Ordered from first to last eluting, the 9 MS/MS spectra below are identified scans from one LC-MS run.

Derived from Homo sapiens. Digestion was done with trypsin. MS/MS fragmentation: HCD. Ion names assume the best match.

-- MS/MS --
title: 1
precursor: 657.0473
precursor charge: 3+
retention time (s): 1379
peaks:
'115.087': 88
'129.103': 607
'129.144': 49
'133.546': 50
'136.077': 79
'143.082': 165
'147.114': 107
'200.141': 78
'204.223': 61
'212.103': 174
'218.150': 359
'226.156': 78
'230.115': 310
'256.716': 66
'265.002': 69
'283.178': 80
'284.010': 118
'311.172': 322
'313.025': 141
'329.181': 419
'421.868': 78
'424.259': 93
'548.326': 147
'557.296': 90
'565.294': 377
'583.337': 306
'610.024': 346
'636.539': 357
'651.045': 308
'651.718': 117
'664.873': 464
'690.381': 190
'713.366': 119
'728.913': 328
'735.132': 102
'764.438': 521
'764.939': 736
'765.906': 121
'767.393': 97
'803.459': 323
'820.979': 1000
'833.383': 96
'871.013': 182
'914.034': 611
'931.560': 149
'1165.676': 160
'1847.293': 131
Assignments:
| m/z | ion |
|---|---|
| 115.087 | a2 |
| 129.103 | y1-H2O |
| 136.077 | imm Y |
| 143.082 | b2 |
| 147.114 | y1 |
| 200.141 | y2-H2O |
| 212.103 | b3-H2O |
| 218.150 | y2 |
| 230.115 | b3 |
| 311.172 | b4-H2O |
| 329.181 | b4 |
| 424.259 | b5-H2O |
| 583.337 | y11^2 |
| 651.045 | prec-H2O^3 |
| 664.873 | y12^2 |
| 690.381 | y7 |
| 728.913 | y13^2 |
| 764.438 | y14^2 |
| 764.939 | y14^2 iso1 |
| 803.459 | y8 |
| 820.979 | y15^2 |
| 914.034 | y17^2 |
| 931.560 | y9 |
| 1165.676 | y11 |
Candidate peptides:
#1 AASVIAKYPHKIKSGAEAK, probability 99%

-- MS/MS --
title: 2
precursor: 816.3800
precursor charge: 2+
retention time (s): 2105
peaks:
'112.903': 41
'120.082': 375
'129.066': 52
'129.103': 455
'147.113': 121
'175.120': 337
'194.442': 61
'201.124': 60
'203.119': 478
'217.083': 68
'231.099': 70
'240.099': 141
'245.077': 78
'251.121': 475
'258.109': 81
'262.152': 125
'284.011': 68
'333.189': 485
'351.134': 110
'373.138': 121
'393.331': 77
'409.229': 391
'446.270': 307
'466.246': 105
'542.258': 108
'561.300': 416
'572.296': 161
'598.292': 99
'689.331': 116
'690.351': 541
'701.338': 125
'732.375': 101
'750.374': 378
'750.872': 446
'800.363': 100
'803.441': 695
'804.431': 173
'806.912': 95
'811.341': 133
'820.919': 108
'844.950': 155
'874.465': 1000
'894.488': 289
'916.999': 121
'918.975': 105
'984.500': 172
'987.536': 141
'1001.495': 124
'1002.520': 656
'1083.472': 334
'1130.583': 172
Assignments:
| m/z | ion |
|---|---|
| 175.120 | y1 |
| 217.083 | a2 |
| 240.099 | internal EQ-H2O |
| 245.077 | b2 |
| 258.109 | internal EQ |
| 262.152 | y2 |
| 333.189 | y3 |
| 373.138 | internal DEQ |
| 446.270 | y4 |
| 561.300 | y5 |
| 690.351 | y6 |
| 874.465 | y8 |
| 1002.520 | y9 |
| 1130.583 | y10 |
Candidate peptides:
#1 EDEQQQALQ[+0.9840]DIASR, probability 99%

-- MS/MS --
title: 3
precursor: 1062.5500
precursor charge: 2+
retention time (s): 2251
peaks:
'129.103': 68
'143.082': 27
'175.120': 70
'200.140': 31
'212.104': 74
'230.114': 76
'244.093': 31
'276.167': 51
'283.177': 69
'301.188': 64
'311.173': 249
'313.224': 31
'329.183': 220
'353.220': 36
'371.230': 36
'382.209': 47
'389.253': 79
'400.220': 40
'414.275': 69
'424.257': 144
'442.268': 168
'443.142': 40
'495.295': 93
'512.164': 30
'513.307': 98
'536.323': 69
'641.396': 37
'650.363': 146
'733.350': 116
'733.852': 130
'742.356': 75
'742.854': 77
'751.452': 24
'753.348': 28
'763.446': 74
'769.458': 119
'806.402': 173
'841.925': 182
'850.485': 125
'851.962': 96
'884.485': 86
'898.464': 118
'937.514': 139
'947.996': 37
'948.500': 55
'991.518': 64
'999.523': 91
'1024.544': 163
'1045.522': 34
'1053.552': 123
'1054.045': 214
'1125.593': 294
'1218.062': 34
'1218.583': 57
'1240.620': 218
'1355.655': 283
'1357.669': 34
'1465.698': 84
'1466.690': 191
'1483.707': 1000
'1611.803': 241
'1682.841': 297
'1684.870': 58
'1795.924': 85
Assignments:
| m/z | ion |
|---|---|
| 175.120 | y1 |
| 244.093 | internal QD |
| 276.167 | y2 |
| 353.220 | b3-H2O |
| 371.230 | b3 |
| 389.253 | y3 |
| 536.323 | y4 |
| 641.396 | b5 |
| 650.363 | y5 |
| 733.350 | y13-H2O^2 |
| 733.852 | y13-H2O^2 iso1 |
| 742.356 | y13^2 |
| 742.854 | y13^2 iso1 |
| 751.452 | b6-H2O |
| 763.446 | y6 |
| 769.458 | b6 |
| 850.485 | y7 |
| 884.485 | b7 |
| 937.514 | y8 |
| 999.523 | b8 |
| 1024.544 | y9 |
| 1053.552 | prec-H2O^2 |
| 1054.045 | prec-NH3^2 |
| 1125.593 | y10 |
| 1240.620 | y11 |
| 1355.655 | y12 |
| 1465.698 | y13-H2O |
| 1466.690 | y13-NH3 |
| 1483.707 | y13 |
Candidate peptides:
#1 LEKIR[+0.9840]QDDTSSSINFLTR, probability 98%

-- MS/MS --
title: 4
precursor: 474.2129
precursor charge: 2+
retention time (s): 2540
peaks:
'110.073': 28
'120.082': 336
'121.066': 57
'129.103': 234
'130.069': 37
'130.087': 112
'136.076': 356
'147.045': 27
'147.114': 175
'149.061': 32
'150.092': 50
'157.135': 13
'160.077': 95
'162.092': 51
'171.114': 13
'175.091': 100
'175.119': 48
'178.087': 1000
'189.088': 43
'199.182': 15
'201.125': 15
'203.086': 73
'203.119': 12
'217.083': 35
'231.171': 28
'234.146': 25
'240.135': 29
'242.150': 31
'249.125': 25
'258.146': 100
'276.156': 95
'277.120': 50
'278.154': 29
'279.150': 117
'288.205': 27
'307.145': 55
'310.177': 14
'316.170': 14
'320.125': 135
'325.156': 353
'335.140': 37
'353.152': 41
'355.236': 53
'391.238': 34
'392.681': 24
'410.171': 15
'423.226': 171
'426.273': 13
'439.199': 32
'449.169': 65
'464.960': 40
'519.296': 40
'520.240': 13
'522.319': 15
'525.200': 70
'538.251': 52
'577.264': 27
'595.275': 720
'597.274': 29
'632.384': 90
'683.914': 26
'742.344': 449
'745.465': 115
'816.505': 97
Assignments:
| m/z | ion |
|---|---|
| 120.082 | imm F |
| 129.103 | y1-H2O |
| 130.087 | y1-NH3 |
| 136.076 | imm Y |
| 147.114 | y1 |
| 178.087 | a1 |
| 249.125 | internal FE-CO |
| 258.146 | y2-H2O |
| 276.156 | y2 |
| 277.120 | internal FE |
| 320.125 | internal FGD |
| 325.156 | a2 |
| 335.140 | b2-H2O |
| 353.152 | b2 |
| 410.171 | b3 |
| 423.226 | y3 |
| 449.169 | internal GDFE |
| 520.240 | y4-H2O |
| 525.200 | b4 |
| 538.251 | y4 |
| 577.264 | y5-H2O |
| 595.275 | y5 |
| 742.344 | y6 |
Candidate peptides:
#1 [+42.0106]-YFGDFEK, probability 99%

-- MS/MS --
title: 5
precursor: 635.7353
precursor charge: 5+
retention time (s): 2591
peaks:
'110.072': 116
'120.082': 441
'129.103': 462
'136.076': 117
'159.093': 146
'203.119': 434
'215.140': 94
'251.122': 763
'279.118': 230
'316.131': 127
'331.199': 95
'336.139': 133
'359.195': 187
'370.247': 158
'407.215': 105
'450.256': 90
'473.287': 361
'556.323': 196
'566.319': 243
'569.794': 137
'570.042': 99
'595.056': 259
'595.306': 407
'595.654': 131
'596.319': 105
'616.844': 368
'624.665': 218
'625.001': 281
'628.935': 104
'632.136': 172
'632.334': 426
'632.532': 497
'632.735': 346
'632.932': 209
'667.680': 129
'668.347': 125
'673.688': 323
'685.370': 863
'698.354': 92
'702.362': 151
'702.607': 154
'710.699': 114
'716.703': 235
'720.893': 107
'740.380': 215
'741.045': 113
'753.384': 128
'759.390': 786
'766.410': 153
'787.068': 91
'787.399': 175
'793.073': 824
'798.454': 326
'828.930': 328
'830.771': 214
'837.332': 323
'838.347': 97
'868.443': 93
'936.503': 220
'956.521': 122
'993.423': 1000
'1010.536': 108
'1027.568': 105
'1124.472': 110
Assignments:
| m/z | ion |
|---|---|
| 110.072 | imm H |
| 120.082 | imm F |
| 159.093 | imm W |
| 215.140 | internal IT |
| 316.131 | internal WE |
| 370.247 | b4 |
| 450.256 | b8^2 |
| 473.287 | y8^2 |
| 556.323 | b5 |
| 566.319 | y10^2 |
| 595.654 | y16^3 |
| 616.844 | y11^2 |
| 624.665 | y17^3 |
| 625.001 | y17^3 iso1 |
| 632.136 | prec-H2O^5 |
| 632.334 | prec-NH3^5 |
| 632.532 | prec-NH3^5 iso1 |
| 632.735 | prec-NH3^5 iso2 |
| 632.932 | prec-NH3^5 iso3 |
| 668.347 | b6-NH3 |
| 673.688 | y18^3 |
| 685.370 | b6 |
| 716.703 | y19^3 |
| 720.893 | y13^2 |
| 740.380 | y20^3 |
| 759.390 | y21^3 |
| 793.073 | y22^3 |
| 798.454 | b7 |
| 828.930 | y15^2 |
| 830.771 | y23^3 |
| 936.503 | y17^2 |
| 956.521 | b9 |
| 1010.536 | b10-NH3 |
| 1027.568 | b10 |
Candidate peptides:
#1 KAAVWEITGAEFSKSEAHTADGISIRFPR, probability 99%

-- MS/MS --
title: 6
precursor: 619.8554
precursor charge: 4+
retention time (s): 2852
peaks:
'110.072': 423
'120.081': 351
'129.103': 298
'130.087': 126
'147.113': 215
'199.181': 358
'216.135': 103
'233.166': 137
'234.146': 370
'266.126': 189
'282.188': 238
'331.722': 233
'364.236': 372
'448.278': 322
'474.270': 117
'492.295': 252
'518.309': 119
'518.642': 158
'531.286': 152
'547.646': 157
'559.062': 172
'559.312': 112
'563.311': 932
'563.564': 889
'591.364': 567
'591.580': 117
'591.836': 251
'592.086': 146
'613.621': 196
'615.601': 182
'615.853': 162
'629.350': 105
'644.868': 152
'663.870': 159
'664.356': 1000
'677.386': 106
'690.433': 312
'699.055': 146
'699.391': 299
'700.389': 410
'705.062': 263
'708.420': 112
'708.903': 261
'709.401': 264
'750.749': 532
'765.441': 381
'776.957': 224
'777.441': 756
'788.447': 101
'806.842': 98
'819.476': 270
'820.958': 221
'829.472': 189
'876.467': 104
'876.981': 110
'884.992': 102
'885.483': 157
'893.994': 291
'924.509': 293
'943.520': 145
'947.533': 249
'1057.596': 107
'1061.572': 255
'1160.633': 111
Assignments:
| m/z | ion |
|---|---|
| 110.072 | imm H |
| 120.081 | imm F |
| 129.103 | y1-H2O |
| 130.087 | y1-NH3 |
| 147.113 | y1 |
| 199.181 | a2 |
| 216.135 | y2-H2O |
| 234.146 | y2 |
| 266.126 | internal HQ |
| 364.236 | b3 |
| 448.278 | y4 |
| 474.270 | b8^2 |
| 492.295 | b4 |
| 518.309 | b13^3 |
| 518.642 | b13^3 iso1 |
| 531.286 | y9^2 |
| 563.311 | y5 |
| 591.364 | b5 |
| 615.601 | prec-NH3^4 |
| 615.853 | prec-NH3^4 iso1 |
| 629.350 | y16^3 |
| 644.868 | y11^2 |
| 664.356 | y6 |
| 690.433 | b6 |
| 700.389 | y12-NH3^2 |
| 705.062 | y18^3 |
| 708.420 | b12^2 |
| 708.903 | y12^2 |
| 709.401 | y12^2 iso1 |
| 750.749 | y19^3 |
| 765.441 | y13^2 |
| 776.957 | b13^2 |
| 777.441 | y7 |
| 788.447 | y20^3 |
| 819.476 | b7 |
| 820.958 | y14-NH3^2 |
| 829.472 | y14^2 |
| 884.992 | y15-H2O^2 |
| 885.483 | y15-NH3^2 |
| 893.994 | y15^2 |
| 924.509 | y8 |
| 943.520 | y16^2 |
| 947.533 | b8 |
| 1061.572 | y9 |
| 1160.633 | y10 |
Candidate peptides:
#1 LLHQVVEQLQKVHFITDTLSK, probability 99%

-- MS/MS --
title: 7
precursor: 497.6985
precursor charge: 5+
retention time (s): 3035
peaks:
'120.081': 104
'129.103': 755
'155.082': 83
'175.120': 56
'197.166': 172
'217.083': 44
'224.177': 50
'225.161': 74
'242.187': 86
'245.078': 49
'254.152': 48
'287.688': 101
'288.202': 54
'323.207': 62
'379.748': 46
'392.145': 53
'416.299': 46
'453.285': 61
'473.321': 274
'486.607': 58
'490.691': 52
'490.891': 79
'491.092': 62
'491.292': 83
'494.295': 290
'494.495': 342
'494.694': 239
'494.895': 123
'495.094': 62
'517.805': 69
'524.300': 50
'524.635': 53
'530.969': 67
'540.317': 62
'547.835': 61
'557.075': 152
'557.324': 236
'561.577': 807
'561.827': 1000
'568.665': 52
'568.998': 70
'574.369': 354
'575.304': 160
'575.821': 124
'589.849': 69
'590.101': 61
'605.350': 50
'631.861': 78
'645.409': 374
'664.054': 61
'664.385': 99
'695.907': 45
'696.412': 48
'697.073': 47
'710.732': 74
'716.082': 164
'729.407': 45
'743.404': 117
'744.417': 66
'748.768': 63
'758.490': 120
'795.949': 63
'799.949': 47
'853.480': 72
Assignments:
| m/z | ion |
|---|---|
| 120.081 | imm F |
| 175.120 | y1 |
| 224.177 | b2-H2O |
| 225.161 | b2-NH3 |
| 242.187 | b2 |
| 254.152 | internal PGV |
| 287.688 | y5^2 |
| 288.202 | y2 |
| 323.207 | y6^2 |
| 379.748 | y7^2 |
| 392.145 | internal DEF |
| 416.299 | y3 |
| 453.285 | y8^2 |
| 473.321 | y4 |
| 494.295 | prec-NH3^5 |
| 494.495 | prec-NH3^5 iso1 |
| 494.694 | prec-NH3^5 iso2 |
| 494.895 | prec-NH3^5 iso3 |
| 517.805 | y9^2 |
| 530.969 | y14^3 |
| 540.317 | internal PGVGTK |
| 547.835 | b11^2 |
| 568.665 | y15^3 |
| 568.998 | y15^3 iso1 |
| 574.369 | y5 |
| 631.861 | y11^2 |
| 645.409 | y6 |
| 664.054 | y18^3 |
| 664.385 | y18^3 iso1 |
| 695.907 | y12^2 |
| 696.412 | y12^2 iso1 |
| 697.073 | y19^3 |
| 716.082 | y20^3 |
| 758.490 | y7 |
| 795.949 | y14^2 |
Candidate peptides:
#1 KLPGVGTKIAEKIDEFLATGKLR, probability 99%

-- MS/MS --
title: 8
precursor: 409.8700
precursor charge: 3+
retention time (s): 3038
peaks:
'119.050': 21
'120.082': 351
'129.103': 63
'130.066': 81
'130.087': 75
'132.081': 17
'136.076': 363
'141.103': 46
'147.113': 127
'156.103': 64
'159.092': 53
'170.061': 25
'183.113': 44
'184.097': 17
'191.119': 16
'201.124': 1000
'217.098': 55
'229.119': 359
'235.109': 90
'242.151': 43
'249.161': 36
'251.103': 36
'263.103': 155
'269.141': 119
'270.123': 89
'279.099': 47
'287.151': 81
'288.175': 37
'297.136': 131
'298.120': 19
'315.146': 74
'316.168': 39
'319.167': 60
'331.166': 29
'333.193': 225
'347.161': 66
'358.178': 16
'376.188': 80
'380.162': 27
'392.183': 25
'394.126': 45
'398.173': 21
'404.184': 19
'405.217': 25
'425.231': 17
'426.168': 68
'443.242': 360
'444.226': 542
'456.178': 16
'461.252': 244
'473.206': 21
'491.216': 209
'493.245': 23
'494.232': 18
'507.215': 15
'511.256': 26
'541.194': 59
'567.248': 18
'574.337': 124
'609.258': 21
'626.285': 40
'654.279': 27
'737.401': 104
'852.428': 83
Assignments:
| m/z | ion |
|---|---|
| 120.082 | imm F |
| 129.103 | y1-H2O |
| 130.087 | y1-NH3 |
| 136.076 | imm Y |
| 147.113 | y1 |
| 159.092 | imm W |
| 201.124 | a2 |
| 229.119 | b2 |
| 235.109 | internal FD-CO |
| 242.151 | internal IQ |
| 251.103 | internal DY-CO |
| 263.103 | internal FD |
| 279.099 | internal DY |
| 287.151 | internal QW-CO |
| 315.146 | internal QW |
| 316.168 | y2-NH3 |
| 333.193 | y2 |
| 358.178 | b3-H2O |
| 376.188 | b3 |
| 392.183 | internal DYI |
| 405.217 | internal YIQ |
| 426.168 | internal FDY |
| 443.242 | y3-H2O |
| 444.226 | y3-NH3 |
| 461.252 | y3 |
| 473.206 | b4-H2O |
| 491.216 | b4 |
| 574.337 | y4 |
| 626.285 | a5 |
| 654.279 | b5 |
| 737.401 | y5 |
| 852.428 | y6 |
Candidate peptides:
#1 DIFDYIQWK, probability 90%

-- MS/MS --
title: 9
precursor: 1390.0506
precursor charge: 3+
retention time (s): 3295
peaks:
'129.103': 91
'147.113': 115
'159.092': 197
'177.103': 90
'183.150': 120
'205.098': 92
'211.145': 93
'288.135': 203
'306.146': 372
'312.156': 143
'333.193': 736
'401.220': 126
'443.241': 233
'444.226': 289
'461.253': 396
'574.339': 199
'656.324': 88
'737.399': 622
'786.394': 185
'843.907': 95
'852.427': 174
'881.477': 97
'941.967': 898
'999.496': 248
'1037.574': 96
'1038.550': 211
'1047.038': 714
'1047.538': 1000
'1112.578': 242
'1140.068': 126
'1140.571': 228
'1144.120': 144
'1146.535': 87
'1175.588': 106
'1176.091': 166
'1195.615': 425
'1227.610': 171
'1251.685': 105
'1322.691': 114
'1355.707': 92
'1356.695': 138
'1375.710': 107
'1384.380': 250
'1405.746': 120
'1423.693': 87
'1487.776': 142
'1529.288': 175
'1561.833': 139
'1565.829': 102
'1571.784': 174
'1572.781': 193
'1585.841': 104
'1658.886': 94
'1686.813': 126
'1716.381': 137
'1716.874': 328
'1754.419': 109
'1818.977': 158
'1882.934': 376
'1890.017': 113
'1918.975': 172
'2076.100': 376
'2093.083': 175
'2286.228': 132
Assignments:
| m/z | ion |
|---|---|
| 129.103 | y1-H2O |
| 147.113 | y1 |
| 159.092 | imm W |
| 177.103 | a2 |
| 183.150 | internal PL-CO |
| 205.098 | b2 |
| 211.145 | internal PL |
| 288.135 | b3-H2O |
| 306.146 | b3 |
| 312.156 | internal PVD |
| 333.193 | y2 |
| 401.220 | b4-H2O |
| 443.241 | y3-H2O |
| 444.226 | y3-NH3 |
| 461.253 | y3 |
| 574.339 | y4 |
| 656.324 | internal PVDSEK |
| 737.399 | y5 |
| 786.394 | y12^2 |
| 843.907 | y13^2 |
| 852.427 | y6 |
| 941.967 | y15^2 |
| 999.496 | y7 |
| 1038.550 | b20^2 |
| 1047.038 | y17^2 |
| 1047.538 | y17^2 iso1 |
| 1112.578 | y8 |
| 1140.068 | y19^2 |
| 1140.571 | y19^2 iso1 |
| 1175.588 | y20^2 |
| 1176.091 | y20^2 iso1 |
| 1195.615 | b10 |
| 1227.610 | y9 |
| 1355.707 | y10 |
| 1384.380 | prec-NH3^3 |
| 1405.746 | b12 |
| 1561.833 | b14 |
| 1571.784 | y12 |
| 1572.781 | y12 iso1 |
| 1686.813 | y13 |
| 1716.381 | b32^2 |
| 1716.874 | b32^2 iso1 |
| 1818.977 | b17 |
| 1882.934 | y15 |
| 1890.017 | b18 |
| 2076.100 | b20 |
| 2093.083 | y17 |
| 2286.228 | b22 |
Candidate peptides:
#1 GFTINEYTIRPLGVTGVAGEPLPVDSEKDIFDYIQWK, probability 99%